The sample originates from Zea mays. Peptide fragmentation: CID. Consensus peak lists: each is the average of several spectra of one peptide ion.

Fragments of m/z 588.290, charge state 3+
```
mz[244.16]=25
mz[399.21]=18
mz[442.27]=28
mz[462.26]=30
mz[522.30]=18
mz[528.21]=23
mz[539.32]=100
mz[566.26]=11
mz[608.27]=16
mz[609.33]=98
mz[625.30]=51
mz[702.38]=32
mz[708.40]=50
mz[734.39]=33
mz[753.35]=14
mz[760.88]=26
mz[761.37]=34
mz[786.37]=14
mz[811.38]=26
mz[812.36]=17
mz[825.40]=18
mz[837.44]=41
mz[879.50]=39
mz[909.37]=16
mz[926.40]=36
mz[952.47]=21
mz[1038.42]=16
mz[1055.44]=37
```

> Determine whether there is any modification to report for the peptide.
The answer is no.

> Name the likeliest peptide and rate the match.
NQRPEWDEVFAFPK (confident, 99%)

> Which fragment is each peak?
y2 244.16
y4 462.26
y5 609.33
y6 708.40
y7 837.44
y8 952.47
y12++ 760.88
b3 399.21
b5 625.30
b6 811.38
b7 926.40
b8 1055.44
b5-NH3 608.27
b7-NH3 909.37
b8-NH3 1038.42
y12++ isotope 761.37

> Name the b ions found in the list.
b3, b5, b6, b7 and b8.

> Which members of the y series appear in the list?
y2, y4, y5, y6, y7, y8 and y12.

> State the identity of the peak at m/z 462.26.
The annotation at m/z 462.26 is y4, which stands for the last 4 residues (AFPK), charge 1+.